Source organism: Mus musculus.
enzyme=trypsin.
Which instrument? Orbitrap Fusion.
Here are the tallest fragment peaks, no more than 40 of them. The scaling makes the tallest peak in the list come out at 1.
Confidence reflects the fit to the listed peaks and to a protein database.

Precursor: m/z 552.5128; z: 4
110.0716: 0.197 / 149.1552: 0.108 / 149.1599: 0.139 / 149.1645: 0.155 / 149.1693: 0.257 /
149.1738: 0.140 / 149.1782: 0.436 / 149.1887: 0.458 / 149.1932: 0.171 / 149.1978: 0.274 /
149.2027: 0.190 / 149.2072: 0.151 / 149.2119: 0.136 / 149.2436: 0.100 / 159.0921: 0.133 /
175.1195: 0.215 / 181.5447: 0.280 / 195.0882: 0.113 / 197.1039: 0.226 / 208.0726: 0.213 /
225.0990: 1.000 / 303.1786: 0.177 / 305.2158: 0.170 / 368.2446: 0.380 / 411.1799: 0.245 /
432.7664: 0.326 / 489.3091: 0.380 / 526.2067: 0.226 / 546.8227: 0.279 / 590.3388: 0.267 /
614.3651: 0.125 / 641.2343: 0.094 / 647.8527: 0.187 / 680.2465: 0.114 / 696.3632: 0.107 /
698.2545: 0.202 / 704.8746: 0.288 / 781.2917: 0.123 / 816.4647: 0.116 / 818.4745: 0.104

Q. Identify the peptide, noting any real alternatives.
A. SHWDDGTNDSDLEK[TMTpro]GAR (0.99)

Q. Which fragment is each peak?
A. 175.1195 y1+ | 303.1786 y3+ | 368.2446 y4++ | 432.7664 y5++ | 489.3091 y6++ | 546.8227 y7++ | 590.3388 y8++ | 647.8527 y9++ | 704.8746 y10++ | 225.0990 b2+ | 411.1799 b3+ | 526.2067 b4+ | 641.2343 b5+ | 698.2545 b6+ | 696.3632 y10-NH3++ | 680.2465 b6-H2O+ | 781.2917 b7-H2O+ | 197.1039 a2+ | 110.0716 imm. H | 159.0921 imm. W | 305.2158 tag ion

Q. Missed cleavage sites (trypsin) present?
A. 1: after K14.

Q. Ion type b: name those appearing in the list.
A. b2, b3, b4, b5 and b6.